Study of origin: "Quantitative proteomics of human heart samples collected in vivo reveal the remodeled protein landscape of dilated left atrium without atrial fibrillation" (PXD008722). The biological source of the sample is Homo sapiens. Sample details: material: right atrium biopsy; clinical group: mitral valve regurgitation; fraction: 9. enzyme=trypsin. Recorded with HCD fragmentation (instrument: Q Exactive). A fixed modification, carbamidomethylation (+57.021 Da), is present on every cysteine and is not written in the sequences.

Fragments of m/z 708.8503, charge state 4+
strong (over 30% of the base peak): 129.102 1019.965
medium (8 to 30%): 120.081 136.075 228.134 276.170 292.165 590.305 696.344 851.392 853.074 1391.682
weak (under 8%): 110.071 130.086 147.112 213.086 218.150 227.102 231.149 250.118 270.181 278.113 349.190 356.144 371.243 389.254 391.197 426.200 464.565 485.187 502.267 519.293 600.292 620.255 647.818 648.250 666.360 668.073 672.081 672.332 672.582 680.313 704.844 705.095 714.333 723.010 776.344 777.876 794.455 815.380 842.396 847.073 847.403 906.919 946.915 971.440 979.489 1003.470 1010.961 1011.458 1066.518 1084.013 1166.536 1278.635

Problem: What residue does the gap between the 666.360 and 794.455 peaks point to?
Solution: It works out to 128.095, which fits lysine (K) (residue mass 128.095).

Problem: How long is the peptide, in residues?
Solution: Its length is 23 residues.

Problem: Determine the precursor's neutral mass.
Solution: 2831.372 Da; that is (m/z − 1.00728) times 4.

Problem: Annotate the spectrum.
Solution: [(147.11, "y1 +K"), (218.15, "y2 +A"), (349.19, "y3 +M"), (600.29, "y5 +NH"), (714.33, "y6 +N"), (851.39, "y7 +H"), (426.20, "y7++"), (979.49, "y8 +K"), (1066.52, "y9 +S"), (590.31, "y10++ +L"), (647.82, "y11++ +D"), (1391.68, "y12 +P"), (696.34, "y12++"), (464.57, "y12+++"), (777.88, "y13++ +Y"), (842.40, "y14++ +E"), (906.92, "y15++ +E"), (971.44, "y16++ +E"), (1019.97, "y17++ +P"), (680.31, "y17+++"), (1084.01, "y18++ +K"), (723.01, "y18+++"), (815.38, "y20+++ +NY"), (853.07, "y21+++ +L"), (672.08, "y22++++ +K"), (276.17, "b2 +FK"), (389.25, "b3 +L"), (666.36, "b5 +NY"), (794.46, "b6 +K"), (1278.64, "b10"), (129.10, "y1-H2O"), (130.09, "y1-NH3"), (1010.96, "y17-H2O++"), (1011.46, "y17-NH3++"), (371.24, "b3-H2O"), (502.27, "b8-NH3++"), (213.09, "int(PD)"), (227.10, "int(PE)"), (228.13, "int(LN)"), (250.12, "int(NY-CO)"), (278.11, "int(NY)"), (292.17, "int(YK)"), (356.14, "int(PEE)"), (391.20, "int(LNY)"), (485.19, "int(PEEE)"), (519.29, "int(KLNY)"), (648.25, "int(PEEEY)"), (110.07, "imm(H)"), (120.08, "imm(F)"), (136.08, "imm(Y)"), (672.33, "y22++++ iso1"), (672.58, "y22++++ iso2")]

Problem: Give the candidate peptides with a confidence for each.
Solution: FKLNYKPEEEYPDLSKHNNHMAK
Confidence in the match: 0.99